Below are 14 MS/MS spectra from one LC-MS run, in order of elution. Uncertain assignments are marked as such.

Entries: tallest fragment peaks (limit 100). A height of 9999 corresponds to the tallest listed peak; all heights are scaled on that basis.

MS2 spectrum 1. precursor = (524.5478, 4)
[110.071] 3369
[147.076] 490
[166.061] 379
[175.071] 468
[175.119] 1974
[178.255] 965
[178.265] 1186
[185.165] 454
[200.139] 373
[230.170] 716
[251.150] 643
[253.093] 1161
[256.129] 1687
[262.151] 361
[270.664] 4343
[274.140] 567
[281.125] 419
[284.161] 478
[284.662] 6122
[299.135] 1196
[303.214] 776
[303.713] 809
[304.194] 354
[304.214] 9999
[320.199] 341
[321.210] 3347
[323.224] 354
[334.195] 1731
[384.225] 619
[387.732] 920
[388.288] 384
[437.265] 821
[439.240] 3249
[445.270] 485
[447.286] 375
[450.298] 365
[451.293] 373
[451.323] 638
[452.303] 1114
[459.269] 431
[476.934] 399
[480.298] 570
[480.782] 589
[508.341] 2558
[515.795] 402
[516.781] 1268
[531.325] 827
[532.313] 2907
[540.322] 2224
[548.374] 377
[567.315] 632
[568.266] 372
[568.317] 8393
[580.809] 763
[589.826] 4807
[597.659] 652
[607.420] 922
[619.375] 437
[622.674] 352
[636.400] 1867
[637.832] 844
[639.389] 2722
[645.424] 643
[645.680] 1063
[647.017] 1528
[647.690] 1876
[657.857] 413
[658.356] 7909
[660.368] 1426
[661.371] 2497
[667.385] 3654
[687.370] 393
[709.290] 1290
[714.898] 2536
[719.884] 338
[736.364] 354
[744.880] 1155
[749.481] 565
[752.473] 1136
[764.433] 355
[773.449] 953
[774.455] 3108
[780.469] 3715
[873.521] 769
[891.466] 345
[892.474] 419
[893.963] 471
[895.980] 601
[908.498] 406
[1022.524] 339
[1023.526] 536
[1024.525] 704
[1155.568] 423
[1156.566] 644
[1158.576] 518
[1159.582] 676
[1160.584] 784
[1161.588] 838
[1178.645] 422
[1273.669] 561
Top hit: unknown

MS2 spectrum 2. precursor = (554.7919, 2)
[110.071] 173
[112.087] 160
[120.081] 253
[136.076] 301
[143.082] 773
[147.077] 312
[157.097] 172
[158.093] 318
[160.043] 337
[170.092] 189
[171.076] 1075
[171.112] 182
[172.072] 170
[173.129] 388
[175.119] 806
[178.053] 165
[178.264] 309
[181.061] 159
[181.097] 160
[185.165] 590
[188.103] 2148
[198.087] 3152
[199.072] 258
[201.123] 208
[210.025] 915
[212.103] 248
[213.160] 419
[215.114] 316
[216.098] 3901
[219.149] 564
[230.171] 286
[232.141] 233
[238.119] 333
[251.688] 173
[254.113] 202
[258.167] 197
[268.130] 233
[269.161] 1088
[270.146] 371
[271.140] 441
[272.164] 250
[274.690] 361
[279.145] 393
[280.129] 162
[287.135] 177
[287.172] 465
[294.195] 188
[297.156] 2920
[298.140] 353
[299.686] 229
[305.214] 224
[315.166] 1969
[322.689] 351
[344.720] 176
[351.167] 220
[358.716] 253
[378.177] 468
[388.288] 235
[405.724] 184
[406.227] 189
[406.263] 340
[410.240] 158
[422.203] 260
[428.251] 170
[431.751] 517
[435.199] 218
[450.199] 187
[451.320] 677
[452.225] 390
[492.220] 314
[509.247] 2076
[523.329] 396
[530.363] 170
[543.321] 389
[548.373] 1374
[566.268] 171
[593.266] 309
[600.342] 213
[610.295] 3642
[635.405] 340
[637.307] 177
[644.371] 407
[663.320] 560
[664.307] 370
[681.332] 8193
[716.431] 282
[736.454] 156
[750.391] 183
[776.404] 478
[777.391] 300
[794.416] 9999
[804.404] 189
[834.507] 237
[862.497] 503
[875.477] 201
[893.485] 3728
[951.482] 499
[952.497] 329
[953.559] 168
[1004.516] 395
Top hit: [TMTpro]-ASHGYGGR (long shot)
Matched peaks: 175.119 = y1, 232.141 = y2, 452.225 = y4, 509.247 = y5, 600.342 = b3, 158.093 = y1-NH3, 215.114 = y2-NH3, 435.199 = y4-NH3, 492.220 = y5-NH3, 110.071 = immonium H, 112.087 = immonium R-NH3, 136.076 = immonium Y, 305.214 = tag ion

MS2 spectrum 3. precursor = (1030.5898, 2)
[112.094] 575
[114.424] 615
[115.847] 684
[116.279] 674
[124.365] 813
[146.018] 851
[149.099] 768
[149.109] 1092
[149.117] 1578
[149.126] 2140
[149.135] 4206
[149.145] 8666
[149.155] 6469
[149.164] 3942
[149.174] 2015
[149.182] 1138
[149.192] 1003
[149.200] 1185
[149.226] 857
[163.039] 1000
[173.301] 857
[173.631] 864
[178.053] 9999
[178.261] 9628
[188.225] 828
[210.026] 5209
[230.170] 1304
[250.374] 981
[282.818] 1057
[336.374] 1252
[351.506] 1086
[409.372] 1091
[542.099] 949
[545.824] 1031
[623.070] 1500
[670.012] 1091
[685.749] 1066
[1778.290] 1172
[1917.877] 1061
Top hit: unassigned

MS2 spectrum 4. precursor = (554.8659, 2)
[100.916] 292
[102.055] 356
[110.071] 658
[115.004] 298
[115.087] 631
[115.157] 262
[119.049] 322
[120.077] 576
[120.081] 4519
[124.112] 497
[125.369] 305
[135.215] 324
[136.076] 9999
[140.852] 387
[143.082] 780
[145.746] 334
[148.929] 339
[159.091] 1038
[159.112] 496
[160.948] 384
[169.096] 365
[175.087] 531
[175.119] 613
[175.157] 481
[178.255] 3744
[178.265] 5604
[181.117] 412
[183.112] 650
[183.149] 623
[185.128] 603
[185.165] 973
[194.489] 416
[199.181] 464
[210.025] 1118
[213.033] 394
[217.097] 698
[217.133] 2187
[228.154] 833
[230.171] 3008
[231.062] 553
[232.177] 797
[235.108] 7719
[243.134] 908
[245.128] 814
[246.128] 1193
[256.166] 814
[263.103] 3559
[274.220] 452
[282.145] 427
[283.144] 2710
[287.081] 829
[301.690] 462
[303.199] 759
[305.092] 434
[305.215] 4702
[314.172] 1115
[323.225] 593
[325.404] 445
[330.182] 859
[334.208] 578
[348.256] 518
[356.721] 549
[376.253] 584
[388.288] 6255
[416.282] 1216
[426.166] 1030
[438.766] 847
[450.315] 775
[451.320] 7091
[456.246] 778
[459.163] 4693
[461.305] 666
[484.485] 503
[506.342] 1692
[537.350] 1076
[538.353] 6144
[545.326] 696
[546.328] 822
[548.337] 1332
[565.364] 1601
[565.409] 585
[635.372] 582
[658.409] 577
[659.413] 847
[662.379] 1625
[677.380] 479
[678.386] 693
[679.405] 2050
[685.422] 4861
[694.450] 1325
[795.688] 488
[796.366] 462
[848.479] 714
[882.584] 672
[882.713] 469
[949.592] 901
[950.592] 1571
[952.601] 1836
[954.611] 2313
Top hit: not identified

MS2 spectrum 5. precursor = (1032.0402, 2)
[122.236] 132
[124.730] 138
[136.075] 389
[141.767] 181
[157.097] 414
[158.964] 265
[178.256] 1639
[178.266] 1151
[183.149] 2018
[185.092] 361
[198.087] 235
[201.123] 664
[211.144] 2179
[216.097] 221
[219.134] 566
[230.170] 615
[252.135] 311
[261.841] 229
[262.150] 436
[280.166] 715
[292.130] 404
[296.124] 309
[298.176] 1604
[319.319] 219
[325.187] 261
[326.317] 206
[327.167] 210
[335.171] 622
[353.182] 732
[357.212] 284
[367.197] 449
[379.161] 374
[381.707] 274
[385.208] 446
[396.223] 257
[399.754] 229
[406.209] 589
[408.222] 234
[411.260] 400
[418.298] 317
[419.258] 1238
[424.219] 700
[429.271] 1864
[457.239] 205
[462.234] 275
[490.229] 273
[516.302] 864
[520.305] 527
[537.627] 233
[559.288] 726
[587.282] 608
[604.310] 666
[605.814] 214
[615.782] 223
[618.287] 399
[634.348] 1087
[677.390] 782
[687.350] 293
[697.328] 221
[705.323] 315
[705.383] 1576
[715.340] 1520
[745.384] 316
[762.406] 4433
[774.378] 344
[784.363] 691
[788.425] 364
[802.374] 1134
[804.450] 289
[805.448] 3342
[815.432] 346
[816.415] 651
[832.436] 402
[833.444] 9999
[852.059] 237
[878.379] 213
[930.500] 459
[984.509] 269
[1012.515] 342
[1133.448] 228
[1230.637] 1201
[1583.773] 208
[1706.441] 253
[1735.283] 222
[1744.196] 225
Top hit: unassigned

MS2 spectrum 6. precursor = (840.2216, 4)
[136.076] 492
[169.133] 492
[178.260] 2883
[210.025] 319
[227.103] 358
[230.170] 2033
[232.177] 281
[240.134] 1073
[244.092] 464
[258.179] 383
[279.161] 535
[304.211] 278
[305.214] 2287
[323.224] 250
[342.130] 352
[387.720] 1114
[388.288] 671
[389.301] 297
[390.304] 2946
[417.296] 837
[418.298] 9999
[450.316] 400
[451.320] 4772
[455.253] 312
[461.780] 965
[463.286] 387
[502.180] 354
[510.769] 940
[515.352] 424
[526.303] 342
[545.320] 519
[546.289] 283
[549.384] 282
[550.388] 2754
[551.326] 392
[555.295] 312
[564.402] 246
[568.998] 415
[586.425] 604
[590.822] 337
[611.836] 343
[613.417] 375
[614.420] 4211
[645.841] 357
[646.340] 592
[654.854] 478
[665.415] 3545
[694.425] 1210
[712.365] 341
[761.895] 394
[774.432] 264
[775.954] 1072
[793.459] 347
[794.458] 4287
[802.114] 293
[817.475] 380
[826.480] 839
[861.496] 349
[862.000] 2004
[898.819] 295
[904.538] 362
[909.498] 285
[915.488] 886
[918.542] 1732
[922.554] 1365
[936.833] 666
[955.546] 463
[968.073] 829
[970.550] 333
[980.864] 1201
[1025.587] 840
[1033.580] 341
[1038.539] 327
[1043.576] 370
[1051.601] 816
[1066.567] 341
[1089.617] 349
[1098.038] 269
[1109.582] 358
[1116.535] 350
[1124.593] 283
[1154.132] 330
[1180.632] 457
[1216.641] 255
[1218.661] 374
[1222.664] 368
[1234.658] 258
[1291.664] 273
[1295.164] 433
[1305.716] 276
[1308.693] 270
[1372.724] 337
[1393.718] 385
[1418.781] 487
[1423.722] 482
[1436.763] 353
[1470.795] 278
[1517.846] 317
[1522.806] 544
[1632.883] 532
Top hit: unknown

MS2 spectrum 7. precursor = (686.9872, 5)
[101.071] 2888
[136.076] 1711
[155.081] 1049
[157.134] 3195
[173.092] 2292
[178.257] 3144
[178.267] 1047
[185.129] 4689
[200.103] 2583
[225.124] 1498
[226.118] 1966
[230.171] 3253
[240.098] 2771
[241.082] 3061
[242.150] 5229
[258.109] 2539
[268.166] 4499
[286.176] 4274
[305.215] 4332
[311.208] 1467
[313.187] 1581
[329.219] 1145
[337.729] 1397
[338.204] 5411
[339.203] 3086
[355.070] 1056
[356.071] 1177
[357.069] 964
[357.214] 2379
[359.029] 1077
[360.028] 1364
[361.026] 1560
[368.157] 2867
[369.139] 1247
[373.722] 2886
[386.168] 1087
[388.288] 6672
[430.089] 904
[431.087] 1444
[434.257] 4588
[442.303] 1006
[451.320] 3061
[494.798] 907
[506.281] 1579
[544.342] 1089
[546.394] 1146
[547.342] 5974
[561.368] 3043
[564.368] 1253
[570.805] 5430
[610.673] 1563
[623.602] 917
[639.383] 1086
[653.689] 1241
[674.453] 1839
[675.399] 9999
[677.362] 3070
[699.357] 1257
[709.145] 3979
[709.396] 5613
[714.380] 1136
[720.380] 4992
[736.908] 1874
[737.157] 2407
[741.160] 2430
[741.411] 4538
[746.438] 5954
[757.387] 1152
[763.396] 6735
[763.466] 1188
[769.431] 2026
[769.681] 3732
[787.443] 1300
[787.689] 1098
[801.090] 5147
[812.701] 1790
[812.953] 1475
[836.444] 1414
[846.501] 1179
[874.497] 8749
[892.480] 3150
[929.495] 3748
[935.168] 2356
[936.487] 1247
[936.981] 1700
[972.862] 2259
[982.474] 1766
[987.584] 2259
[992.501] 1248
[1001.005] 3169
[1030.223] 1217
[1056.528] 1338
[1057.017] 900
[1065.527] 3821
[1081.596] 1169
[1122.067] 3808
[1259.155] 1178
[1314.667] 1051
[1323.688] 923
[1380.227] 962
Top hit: [TMTpro]-QLEAQLHTFAETMLQK[TMTpro]DHLHK[TMTpro] (likely)
Matched peaks: 451.320 = y1, 675.399 = b3, 746.438 = b4, 874.497 = b5, 987.584 = b6, 286.176 = y2-NH3(2+), 846.501 = a5, 101.071 = immonium Q, 305.215 = tag ion

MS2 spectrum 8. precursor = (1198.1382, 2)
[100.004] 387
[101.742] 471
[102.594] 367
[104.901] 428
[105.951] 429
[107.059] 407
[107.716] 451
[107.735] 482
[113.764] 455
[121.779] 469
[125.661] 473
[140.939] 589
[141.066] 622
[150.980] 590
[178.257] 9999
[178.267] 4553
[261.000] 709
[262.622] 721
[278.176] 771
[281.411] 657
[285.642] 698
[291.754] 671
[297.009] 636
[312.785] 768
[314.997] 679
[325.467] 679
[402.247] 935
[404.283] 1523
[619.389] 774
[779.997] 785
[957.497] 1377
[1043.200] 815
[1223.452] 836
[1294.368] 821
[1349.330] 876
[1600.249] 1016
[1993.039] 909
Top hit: [TMTpro]-VAASC[Carbamidomethyl]GAIQYIPTELDQVR (toss-up)
Matched peaks: 402.247 = y3, 957.497 = y8, 404.283 = b1

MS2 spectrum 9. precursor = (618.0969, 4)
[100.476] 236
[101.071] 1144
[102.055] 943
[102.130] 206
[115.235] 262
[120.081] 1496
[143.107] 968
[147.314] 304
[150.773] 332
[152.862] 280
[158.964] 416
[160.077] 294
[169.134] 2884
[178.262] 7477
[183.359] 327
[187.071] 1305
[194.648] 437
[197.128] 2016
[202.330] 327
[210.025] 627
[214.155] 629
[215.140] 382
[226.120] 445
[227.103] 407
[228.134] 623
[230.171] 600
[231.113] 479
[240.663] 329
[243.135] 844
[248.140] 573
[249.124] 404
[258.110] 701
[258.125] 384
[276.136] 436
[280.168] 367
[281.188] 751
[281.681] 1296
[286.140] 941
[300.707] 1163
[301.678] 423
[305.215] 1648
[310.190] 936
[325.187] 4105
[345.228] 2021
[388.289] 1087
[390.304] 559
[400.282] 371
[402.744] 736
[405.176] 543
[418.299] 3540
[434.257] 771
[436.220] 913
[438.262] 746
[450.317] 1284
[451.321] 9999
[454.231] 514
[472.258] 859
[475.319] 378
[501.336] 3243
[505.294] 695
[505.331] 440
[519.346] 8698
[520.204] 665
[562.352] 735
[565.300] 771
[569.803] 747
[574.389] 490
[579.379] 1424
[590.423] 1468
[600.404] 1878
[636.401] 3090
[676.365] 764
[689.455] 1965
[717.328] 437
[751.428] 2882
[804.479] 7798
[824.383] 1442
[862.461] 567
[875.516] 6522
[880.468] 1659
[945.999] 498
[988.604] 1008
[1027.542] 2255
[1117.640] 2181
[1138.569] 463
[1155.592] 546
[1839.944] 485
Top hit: [TMTpro]-LTVADALEPVQFEDGQK[TMTpro] picked at isotope +1 (very likely)
Matched peaks: 451.321 = y1, 579.379 = y2, 636.401 = y3, 751.428 = y4, 880.468 = y5, 1027.542 = y6, 1155.592 = y7, 676.365 = y9(2+), 418.299 = b1, 519.346 = b2, 689.455 = b4, 804.479 = b5, 875.516 = b6, 988.604 = b7, 1117.640 = b8, 562.352 = y2-NH3, 281.681 = y2-NH3(2+), 310.190 = y3-NH3(2+), 862.461 = y5-H2O, 1138.569 = y7-NH3, 501.336 = b2-H2O, 600.404 = b3-H2O, 390.304 = a1, 590.423 = a3, 169.134 = internal-PV-CO, 187.071 = internal-AD, 197.128 = internal-PV, 215.140 = internal-LE-CO, 227.103 = internal-EP, 228.134 = internal-VQ, 243.135 = internal-LE, 248.140 = internal-QF-CO, 258.110 = internal-ADA, 276.136 = internal-QF, 286.140 = internal-VAD, 325.187 = internal-PVQ, 405.176 = internal-QFE, 454.231 = internal-EPVQ, 472.258 = internal-PVQF, 520.204 = internal-QFED, 101.071 = immonium Q, 102.055 = immonium E, 120.081 = immonium F, 305.215 = tag ion

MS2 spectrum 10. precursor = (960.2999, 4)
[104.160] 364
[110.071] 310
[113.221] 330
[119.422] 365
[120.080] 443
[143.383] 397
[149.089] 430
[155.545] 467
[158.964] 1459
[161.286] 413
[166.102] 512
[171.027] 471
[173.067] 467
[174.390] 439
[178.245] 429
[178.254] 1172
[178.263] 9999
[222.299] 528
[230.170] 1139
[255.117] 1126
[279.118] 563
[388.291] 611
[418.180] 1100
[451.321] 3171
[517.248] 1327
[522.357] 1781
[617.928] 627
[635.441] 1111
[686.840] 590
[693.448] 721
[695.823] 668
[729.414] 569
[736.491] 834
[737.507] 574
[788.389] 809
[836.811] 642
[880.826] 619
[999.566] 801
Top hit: no confident match

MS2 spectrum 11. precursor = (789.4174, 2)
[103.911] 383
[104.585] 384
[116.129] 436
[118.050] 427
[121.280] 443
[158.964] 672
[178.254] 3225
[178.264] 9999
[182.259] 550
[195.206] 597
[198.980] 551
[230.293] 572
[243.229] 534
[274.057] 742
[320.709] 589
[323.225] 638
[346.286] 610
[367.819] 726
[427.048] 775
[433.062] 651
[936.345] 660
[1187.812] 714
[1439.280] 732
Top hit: unidentified

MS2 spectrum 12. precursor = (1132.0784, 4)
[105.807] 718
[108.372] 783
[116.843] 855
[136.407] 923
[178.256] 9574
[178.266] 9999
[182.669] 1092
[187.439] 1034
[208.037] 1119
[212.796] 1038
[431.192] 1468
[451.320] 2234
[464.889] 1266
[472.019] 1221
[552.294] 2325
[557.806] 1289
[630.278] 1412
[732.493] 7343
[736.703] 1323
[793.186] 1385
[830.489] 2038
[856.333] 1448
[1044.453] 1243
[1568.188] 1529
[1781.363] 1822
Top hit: no peptide assigned

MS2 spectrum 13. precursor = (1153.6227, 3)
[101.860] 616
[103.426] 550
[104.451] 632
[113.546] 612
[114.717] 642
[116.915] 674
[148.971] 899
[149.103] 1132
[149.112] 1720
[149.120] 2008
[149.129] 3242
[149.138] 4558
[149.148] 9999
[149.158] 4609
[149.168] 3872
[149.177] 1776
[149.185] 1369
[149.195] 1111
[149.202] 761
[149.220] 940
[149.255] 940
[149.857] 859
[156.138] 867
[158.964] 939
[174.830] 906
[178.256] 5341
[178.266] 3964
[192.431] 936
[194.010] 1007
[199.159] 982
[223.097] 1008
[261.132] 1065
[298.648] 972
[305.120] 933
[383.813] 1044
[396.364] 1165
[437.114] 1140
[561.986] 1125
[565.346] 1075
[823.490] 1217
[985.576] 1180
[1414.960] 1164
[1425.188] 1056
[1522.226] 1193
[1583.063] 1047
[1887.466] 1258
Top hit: unassigned

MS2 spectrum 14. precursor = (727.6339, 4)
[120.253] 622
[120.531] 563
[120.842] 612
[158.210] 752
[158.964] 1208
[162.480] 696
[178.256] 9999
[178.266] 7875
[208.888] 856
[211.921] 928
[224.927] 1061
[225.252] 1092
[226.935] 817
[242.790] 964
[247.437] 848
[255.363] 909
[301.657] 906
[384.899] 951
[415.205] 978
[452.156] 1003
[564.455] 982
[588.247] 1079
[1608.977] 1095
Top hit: no confident match

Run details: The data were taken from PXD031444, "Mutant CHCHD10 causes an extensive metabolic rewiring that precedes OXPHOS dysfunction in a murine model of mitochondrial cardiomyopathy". Origin (species): Mus musculus. Conditions of this sample: material: heart. The protease here was trypsin. Mass spectrometer: Orbitrap Fusion Lumos. Fragmentation method: HCD.